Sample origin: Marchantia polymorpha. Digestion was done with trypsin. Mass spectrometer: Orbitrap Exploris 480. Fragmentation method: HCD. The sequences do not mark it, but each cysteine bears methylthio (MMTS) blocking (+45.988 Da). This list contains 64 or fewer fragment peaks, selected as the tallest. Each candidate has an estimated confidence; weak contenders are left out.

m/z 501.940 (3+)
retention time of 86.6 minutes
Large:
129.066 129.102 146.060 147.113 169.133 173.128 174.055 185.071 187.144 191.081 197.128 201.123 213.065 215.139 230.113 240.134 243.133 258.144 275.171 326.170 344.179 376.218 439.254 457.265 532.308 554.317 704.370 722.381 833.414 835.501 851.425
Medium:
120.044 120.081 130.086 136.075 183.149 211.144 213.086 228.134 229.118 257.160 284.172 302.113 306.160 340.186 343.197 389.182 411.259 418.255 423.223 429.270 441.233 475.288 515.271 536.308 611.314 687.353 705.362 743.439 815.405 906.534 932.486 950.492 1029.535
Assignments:
147.113 → y1 +K
275.171 → y2 +Q
376.218 → y3 +T
475.288 → y4 +V
532.308 → y5 +G
722.381 → y6 +W(kyn)
851.425 → y7 +E
950.492 → y8 +V
243.133 → b2 +IE
344.179 → b3 +T
457.265 → b4 +L
554.317 → b5 +P
129.102 → y1-H2O
130.086 → y1-NH3
257.160 → y2-H2O
258.144 → y2-NH3
704.370 → y6-H2O
705.362 → y6-NH3
833.414 → y7-H2O
932.486 → y8-H2O
515.271 → y9-H2O 2+
687.353 → y12-NH3 2+
326.170 → b3-H2O
439.254 → b4-H2O
536.308 → b5-H2O
215.139 → a2
429.270 → a4
169.133 → internal-PV-CO
173.128 → internal-VT-CO
183.149 → internal-LP-CO
197.128 → internal-PV
201.123 → internal-VT
211.144 → internal-LP
229.118 → internal-VE
230.113 → internal-TQ
411.259 → internal-TLPV
441.233 → internal-ETLP
Proposed peptides:
1) IETLPVEW(kyn)GVTQK [0.90]
Mods: oxidation to kynurenine on W8 | Elemental formula: C68H110N16O22 | Calculated monoisotopic mass: 1502.7981 Da | Share of listed intensity explained: 72% | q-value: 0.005 | Precursor neutral mass: 1502.798 Da | Order not shown by the fragments: I1-E2